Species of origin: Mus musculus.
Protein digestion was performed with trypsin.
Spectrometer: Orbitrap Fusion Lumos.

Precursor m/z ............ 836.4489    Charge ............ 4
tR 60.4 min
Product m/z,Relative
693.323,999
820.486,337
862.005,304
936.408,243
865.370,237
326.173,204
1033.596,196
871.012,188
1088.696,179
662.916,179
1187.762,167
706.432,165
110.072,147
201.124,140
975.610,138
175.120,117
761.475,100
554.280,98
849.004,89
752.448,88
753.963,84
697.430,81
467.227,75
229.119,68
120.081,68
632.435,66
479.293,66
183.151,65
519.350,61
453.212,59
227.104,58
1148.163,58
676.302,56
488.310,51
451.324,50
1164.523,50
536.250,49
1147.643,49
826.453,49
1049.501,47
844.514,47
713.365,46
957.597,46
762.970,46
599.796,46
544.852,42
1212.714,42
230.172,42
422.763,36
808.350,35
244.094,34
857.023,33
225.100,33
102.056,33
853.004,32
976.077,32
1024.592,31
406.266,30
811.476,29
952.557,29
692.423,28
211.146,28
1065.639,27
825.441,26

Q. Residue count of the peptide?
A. The peptide is 27 residues long.

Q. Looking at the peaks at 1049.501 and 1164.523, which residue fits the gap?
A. gap=115.022; residue=aspartate (D); residue mass=115.027

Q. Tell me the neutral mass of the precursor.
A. First m/z − 1.00728, then × 4: 3341.766 Da.

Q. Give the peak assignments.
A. y1 +R at 175.120 | y3 +YE at 467.227 | y5 +PE at 693.323 | y6 +D at 808.350 | y7 +G at 865.370 | y8 +A at 936.408 | y9 +I at 1049.501 | y10 +D at 1164.523 | b1 +(tmtpro)-T at 406.266 | b2 +L at 519.350 | b3 +L at 632.435 | b4 +E at 761.475 | b6 +TL at 975.610 | b7 +L at 1088.696 | b8 +V at 1187.762 | b9^2 +H at 662.916 | b10^2 +S at 706.432 | b11^2 +L at 762.970 | b12^2 +D at 820.486 | b13^2 +T at 871.012 | b15^2 +PL at 976.077 | b16^2 +D at 1033.596 | b18^2 +ID at 1147.643 | y5-17 at 676.302 | b5-18 at 844.514 | b6-18 at 957.597 | b10-18^2 at 697.430 | b11-18^2 at 753.963 | b12-18^2 at 811.476 | b13-18^2 at 862.005 | b16-18^2 at 1024.592 | internal-PL-28 at 183.151 | internal-SL at 201.124 | internal-PL at 211.146 | internal-HS at 225.100 | internal-PE at 227.104 | internal-LD at 229.119 | internal-AGD at 244.094 | internal-PLD at 326.173 | internal-HSLD at 453.212 | imm. E at 102.056 | imm. H at 110.072

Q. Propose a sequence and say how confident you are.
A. (tmtpro)-TLLETLLVHSLDTPLDIDIAGDPEYER
ID confidence: 0.99
Close rivals: none in contention

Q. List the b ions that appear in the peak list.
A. b1, b2, b3, b4, b6, b7, b8, b9, b10, b11, b12, b13, b15, b16 and b18.

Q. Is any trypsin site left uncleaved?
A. Zero missed sites.